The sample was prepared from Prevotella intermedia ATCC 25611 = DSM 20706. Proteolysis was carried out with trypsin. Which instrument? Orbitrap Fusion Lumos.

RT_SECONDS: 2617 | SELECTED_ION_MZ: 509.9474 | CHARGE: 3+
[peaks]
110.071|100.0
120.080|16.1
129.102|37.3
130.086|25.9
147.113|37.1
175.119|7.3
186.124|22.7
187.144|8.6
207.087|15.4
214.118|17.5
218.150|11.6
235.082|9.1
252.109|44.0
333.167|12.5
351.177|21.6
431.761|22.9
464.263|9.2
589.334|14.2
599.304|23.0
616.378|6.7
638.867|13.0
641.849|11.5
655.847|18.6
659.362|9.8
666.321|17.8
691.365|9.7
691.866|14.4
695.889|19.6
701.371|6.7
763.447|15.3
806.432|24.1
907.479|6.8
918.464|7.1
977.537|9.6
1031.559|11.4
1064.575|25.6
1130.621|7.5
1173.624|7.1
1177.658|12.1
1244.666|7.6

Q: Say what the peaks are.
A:
147.113,y1+ +K
218.150,y2+ +A
616.378,y5+ +REL
763.447,y6+ +F
431.761,y7++ +V
977.537,y8+ +D
1064.575,y9+ +S
1177.658,y10+ +L
589.334,y10++
638.867,y11++ +V
695.889,y12++ +N
252.109,b2+ +HN
351.177,b3+ +V
464.263,b4+ +L
666.321,b6+ +SD
599.304,b10++
655.847,b11++ +L
691.365,b12++ +A
129.102,y1-H2O+
130.086,y1-NH3+
235.082,b2-NH3+
333.167,b3-H2O+
186.124,internal-NV-CO
214.118,internal-NV
110.071,Imm-H
120.080,Imm-F
691.866,b12++ M+1

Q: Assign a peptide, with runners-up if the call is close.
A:
1. HNVLSDVFRELAK (very high, 99%)

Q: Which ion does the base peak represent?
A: m/z 110.071: Imm-H, the immonium ion of histidine.

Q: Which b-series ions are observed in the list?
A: b2, b3, b4, b6, b10, b11 and b12.